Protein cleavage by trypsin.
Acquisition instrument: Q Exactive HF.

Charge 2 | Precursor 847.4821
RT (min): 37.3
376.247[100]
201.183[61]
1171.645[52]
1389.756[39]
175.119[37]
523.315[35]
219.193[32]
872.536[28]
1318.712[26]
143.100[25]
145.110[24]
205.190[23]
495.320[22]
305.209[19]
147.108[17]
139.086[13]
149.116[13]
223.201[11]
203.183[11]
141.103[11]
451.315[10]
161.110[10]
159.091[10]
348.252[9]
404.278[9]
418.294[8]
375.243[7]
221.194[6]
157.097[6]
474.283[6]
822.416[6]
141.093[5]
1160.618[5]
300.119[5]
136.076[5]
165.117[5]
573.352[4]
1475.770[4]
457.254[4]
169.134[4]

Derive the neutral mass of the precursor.
1692.950 Da, i.e. (m/z − 1.00728) × 2.

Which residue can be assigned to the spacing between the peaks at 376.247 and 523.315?
Here the gap is 147.068, a match for phenylalanine (F) with its residue mass of 147.068.

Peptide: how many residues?
12 residues in total.

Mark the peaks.
mz,ion
175.119,y(1) +R
474.283,y(3) +WL
573.352,y(4) +V
872.536,y(7) +VSI
1171.645,y(10) +PSD
1318.712,y(11) +F
376.247,b(1) +[+304.2054]-A
523.315,b(2) +F
822.416,b(5) +PSD
457.254,y(3)-NH3
348.252,a(1)
495.320,a(2)
300.119,internal PSD
159.091,imm W

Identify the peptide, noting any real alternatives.
1. [+304.2054]-AFPSDVSIVWLR (very high, 99%)

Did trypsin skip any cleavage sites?
None were missed.

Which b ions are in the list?
b1, b2 and b5.

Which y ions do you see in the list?
y1, y3, y4, y7, y10 and y11.

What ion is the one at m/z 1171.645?
The signal at m/z 1171.645 corresponds to y(10), namely the last 10 residues (PSDVSIVWLR), charge 1+.